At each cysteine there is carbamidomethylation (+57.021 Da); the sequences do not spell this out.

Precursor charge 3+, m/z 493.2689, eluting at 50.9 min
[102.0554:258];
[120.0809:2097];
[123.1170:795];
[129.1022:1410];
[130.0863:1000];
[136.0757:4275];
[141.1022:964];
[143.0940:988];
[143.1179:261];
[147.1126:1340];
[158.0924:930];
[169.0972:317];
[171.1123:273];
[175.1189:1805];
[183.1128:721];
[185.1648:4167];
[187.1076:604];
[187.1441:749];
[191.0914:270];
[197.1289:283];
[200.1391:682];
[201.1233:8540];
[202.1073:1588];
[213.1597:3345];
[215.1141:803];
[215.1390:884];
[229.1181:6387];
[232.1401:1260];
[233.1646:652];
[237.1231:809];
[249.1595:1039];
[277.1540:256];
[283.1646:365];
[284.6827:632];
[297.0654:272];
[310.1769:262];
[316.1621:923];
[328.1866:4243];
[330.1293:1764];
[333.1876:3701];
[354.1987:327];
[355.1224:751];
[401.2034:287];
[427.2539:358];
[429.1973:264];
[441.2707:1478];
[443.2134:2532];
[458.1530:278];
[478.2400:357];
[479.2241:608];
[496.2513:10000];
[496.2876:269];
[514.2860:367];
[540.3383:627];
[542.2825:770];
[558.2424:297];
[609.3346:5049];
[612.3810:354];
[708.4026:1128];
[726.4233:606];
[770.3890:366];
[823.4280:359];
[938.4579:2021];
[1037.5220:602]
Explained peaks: none
Leading candidate: unknown

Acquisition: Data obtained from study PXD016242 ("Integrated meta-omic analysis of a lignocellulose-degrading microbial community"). Conditions of this sample: organism: SEM1b microbial consortium (Ruminiclostridium thermocellum, Coprothermobacter proteolyticus, Methanothermobacter thermautotrophicus and others); material: cells from culture; medium: spruce cellulose medium; time: 13 h. The sample was digested using trypsin. Which instrument and fragmentation? Q Exactive and HCD.